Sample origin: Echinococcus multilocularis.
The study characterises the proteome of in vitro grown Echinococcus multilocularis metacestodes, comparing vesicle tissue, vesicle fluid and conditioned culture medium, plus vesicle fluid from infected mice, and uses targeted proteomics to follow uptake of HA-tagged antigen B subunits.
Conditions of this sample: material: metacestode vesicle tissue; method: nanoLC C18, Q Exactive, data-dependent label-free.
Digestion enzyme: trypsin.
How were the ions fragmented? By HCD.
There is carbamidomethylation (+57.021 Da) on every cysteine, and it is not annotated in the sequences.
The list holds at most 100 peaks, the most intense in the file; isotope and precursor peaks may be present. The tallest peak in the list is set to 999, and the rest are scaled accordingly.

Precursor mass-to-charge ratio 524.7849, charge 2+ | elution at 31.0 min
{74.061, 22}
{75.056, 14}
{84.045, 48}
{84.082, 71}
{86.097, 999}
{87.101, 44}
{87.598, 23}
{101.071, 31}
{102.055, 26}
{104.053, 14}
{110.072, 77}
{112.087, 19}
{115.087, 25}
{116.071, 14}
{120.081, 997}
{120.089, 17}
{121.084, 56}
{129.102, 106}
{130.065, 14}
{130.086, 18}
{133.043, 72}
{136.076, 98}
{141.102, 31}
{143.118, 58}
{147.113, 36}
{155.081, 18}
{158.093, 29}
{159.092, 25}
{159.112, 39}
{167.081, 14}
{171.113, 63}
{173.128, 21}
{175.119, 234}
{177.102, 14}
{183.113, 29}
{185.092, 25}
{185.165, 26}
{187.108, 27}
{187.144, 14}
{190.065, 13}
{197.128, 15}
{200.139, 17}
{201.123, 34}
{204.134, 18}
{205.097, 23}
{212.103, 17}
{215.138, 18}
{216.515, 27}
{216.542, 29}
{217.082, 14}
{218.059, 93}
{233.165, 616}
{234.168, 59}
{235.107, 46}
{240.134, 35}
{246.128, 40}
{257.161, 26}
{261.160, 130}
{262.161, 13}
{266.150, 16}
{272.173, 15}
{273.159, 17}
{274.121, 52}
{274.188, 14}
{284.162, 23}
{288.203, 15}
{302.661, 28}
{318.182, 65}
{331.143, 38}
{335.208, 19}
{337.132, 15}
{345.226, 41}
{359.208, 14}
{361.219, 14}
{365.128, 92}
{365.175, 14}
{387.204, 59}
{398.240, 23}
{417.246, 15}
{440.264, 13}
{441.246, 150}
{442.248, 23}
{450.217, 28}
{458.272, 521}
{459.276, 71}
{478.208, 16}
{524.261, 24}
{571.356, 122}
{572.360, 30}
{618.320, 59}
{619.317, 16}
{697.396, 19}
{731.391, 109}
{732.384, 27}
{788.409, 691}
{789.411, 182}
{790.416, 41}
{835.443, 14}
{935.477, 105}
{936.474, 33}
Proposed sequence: LFGCIPSVR, 99%
Molecular formula: C47H77N13O12S | Share of listed intensity explained: 79% | Backbone bonds with an ion: 8 of 8 | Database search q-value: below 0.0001 | Species: Echinococcus multilocularis | Measured neutral mass: 1047.555 Da
Ion assignments: immonium L/I at 86.097 | immonium L/I 13C at 87.101 | immonium R-NH3 at 112.087 | immonium F at 120.081 | immonium F 13C at 121.084 | immonium C(cam) at 133.043 | y1-NH3 at 158.093 | internal SV-CO at 159.112 | internal PS-H2O at 167.081 | y1 at 175.119 | internal FG-CO at 177.102 | internal PS at 185.092 | internal SV at 187.108 | internal GC-CO at 190.065 | internal FG at 205.097 | internal GC at 218.059 | a2 at 233.165 | a2 13C at 234.168 | internal CI-CO at 246.128 | y2-NH3 at 257.161 | b2 at 261.160 | b2 13C at 262.161 | internal PSV-H2O at 266.150 | internal CI at 274.121 | y2 at 274.188 | internal PSV at 284.162 | b3 at 318.182 | internal GCI at 331.143 | y3 at 361.219 | internal FGC at 365.128 | y4-H2O at 440.264 | y4-NH3 at 441.246 | y4-NH3 13C at 442.248 | a4 at 450.217 | y4 at 458.272 | y4 13C at 459.276 | b4 at 478.208 | y5 at 571.356 | y5 13C at 572.360 | y6 at 731.391 | y7 at 788.409 | y7 13C at 789.411 | y7 13C2 at 790.416 | y8 at 935.477 | y8 13C at 936.474